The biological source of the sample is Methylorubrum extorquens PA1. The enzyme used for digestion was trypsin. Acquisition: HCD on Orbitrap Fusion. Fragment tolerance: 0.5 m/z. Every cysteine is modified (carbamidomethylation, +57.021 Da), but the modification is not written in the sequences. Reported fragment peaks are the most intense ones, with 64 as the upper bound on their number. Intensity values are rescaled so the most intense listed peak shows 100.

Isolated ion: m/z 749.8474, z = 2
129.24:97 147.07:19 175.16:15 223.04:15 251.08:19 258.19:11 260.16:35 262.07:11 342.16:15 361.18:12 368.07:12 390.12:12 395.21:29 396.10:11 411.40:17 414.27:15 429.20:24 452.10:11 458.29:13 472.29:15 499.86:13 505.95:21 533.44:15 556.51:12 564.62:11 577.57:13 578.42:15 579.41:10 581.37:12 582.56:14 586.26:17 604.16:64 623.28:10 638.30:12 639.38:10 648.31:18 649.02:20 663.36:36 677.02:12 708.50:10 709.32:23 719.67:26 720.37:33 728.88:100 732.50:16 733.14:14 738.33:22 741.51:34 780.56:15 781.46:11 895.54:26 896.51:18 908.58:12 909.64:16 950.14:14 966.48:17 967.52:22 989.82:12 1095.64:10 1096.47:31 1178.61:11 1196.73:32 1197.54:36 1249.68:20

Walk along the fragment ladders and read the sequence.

For precursor m/z 749.8474 and charge 2+: neutral mass 1497.680 Da.

y series, C-terminal end first, starting from the mass of water plus a proton (19.018):
y 581.37: +562.35 = a gap (residues unknown)
y 638.30: +56.93 = G
y 709.32: +71.02 = A
y 780.56: +71.24 = A
y 895.54: +114.98 = D
y 966.48: +70.94 = A
y 1095.64: +129.16 = E
y 1196.73: +101.09 = T
Delta (MH+ - last y): 301.96 = a gap (residues unknown)

b ladder, starting at 1.007 for a proton, read from the N-terminus:
b 175.16: +174.15 = a gap consistent with S + S
b 533.44: +358.28 = a gap (residues unknown)
b 604.16: +70.72 = A

Joining the ladders at b 175.16 and y 1196.73: 127.80 = K/Q

That gives <174.15>(K/Q)TEADAAG<562.35>; these steps do not settle the rest.

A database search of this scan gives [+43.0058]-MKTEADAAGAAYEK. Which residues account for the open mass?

Gap 174.15 -> [+43.0058]-M (174.046)
Gap 562.35 -> AAYEK (562.275)
Its calculated mass is 1497.677 Da, and the precursor gives 1497.680.

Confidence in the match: probable
Assigned peaks: {"y5": 581.37, "y6": 638.30, "y7": 709.32, "y8": 780.56, "y9": 895.54, "y10": 966.48, "y11": 1095.64, "y12": 1196.73, "b1": 175.16, "b4": 533.44, "b5": 604.16, "y1-H2O": 129.24, "y2-H2O": 258.19, "y12-H2O": 1178.61, "b5-H2O": 586.26, "y1 or a1": 147.07, "y9 M+1": 896.51}